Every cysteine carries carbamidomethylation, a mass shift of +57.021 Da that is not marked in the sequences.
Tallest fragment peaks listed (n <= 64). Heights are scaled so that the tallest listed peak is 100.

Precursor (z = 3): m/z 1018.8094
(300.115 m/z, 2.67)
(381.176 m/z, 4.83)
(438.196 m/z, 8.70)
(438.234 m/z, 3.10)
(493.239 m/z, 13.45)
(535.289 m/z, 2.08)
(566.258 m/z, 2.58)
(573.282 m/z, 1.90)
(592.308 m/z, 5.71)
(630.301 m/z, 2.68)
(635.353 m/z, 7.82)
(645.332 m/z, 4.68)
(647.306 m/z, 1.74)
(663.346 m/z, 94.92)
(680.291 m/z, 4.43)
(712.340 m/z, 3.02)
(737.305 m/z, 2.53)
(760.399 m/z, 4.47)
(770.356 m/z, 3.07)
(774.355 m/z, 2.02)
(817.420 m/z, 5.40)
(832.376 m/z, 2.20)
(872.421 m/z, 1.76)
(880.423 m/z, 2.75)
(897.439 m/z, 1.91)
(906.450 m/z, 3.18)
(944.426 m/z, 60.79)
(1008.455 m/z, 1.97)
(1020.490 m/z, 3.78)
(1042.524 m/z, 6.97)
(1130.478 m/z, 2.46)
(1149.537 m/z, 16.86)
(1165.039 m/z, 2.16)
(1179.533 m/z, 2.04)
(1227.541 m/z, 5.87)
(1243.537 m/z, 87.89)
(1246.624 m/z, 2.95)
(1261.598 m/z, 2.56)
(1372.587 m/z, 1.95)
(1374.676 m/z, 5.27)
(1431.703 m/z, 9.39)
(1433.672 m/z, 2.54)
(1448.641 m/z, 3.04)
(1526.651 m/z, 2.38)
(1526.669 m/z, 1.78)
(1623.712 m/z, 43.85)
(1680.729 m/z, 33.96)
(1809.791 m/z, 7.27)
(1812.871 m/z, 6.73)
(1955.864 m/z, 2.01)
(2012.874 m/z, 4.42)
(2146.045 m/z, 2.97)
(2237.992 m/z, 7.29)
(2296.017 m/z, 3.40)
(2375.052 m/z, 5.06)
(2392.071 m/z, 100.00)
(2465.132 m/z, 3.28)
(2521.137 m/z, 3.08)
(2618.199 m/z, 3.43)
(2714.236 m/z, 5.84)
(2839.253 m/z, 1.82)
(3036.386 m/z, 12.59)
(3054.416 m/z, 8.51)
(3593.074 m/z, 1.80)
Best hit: GLP[Oxidation]GPPGAPGPQGFQGPPGEP[Oxidation]GEP[Oxidation]GGSGPM[Oxidation]GPR
Probability: 0.40
Alternative assignments: GLP[Oxidation]GPPGAPGPQGFQGPPGEP[Oxidation]GEP[Oxidation]GGSGP[Oxidation]MGPR, probability 0.15; GLP[Oxidation]GPPGAPGPQGFQGPPGEP[Oxidation]GEP[Oxidation]GGSGPMGP[Oxidation]R, probability 0.15
Positional isomers that this scan does not fully resolve.
Assignments, assuming the first:
381.176  internal-PPGE
438.234  b5
493.239  internal-P[Oxidation]GPPGA
535.289  b6
573.282  y5
592.308  b7
630.301  y6
635.353  a8
645.332  b8-H2O
663.346  b8
760.399  b9
774.355  y8
817.420  b10
880.423  y10-CH4SO
944.426  y10
1042.524  b12
1130.478  y12
1179.533  y13-CH4SO
1243.537  y13
1246.624  b14
1372.587  y14
1374.676  b15
1431.703  b16
1526.651  y16
1623.712  y17
1680.729  y18
1955.864  y20
2012.874  y21
2237.992  y23
2375.052  y25-NH3
2392.071  y25
2714.236  y29
3054.416  prec

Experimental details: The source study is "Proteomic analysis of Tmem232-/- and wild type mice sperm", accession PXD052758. Species: Mus musculus. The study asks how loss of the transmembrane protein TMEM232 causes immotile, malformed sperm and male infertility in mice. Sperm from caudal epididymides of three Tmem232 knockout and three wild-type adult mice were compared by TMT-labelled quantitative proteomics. Recorded for this sample: material: sperm from caudal epididymis; time: 8 weeks old; multiplexed genotypes: Tmem232 knockout and wild type. Proteolytic enzyme: trypsin. Instrument | timsTOF Pro. Fragment m/z values are singly charged equivalents where a charge could be assigned, and as recorded otherwise.